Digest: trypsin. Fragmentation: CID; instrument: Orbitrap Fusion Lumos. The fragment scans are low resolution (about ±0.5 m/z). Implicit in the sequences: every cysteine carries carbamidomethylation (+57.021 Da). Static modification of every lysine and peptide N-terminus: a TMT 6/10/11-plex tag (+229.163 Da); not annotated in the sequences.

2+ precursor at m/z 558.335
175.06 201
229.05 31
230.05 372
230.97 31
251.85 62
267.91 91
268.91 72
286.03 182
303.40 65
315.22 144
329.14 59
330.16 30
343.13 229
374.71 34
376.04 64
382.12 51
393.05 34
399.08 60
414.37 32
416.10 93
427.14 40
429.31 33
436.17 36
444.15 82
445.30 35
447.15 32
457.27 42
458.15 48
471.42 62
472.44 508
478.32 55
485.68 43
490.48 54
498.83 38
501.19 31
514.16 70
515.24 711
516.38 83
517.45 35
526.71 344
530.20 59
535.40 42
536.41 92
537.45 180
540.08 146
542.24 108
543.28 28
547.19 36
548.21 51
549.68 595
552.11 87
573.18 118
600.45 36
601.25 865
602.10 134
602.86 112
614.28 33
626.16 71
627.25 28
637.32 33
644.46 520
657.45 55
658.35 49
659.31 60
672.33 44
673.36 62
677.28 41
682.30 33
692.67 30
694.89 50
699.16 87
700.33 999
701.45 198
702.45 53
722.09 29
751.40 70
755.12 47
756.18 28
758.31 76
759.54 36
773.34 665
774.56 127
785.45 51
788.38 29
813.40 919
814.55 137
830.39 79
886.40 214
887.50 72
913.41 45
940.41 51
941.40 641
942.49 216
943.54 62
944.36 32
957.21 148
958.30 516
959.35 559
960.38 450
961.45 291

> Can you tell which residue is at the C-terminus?
Arginine (R).

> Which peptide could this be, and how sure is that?
#1 IEEVIQR 0.85
#2 IEEVLQR 0.10
These differ only by I and L, which have the same mass.

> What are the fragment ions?
175.06 is y(1) | 286.03 is y(2)-NH3 | 315.22 is a(1) | 343.13 is b(1) | 416.10 is y(3) | 444.15 is a(2) | 515.24 is y(4) | 516.38 is y(4)+i | 549.68 is p-H2O(2+) | 573.18 is a(3) | 601.25 is b(3) | 602.10 is b(3)+i | 644.46 is y(5) | 682.30 is b(4)-H2O | 700.33 is b(4) | 701.45 is b(4)+i | 773.34 is y(6) | 785.45 is a(5) | 813.40 is b(5) | 814.55 is b(5)+i | 941.40 is b(6) | 942.49 is b(6)+i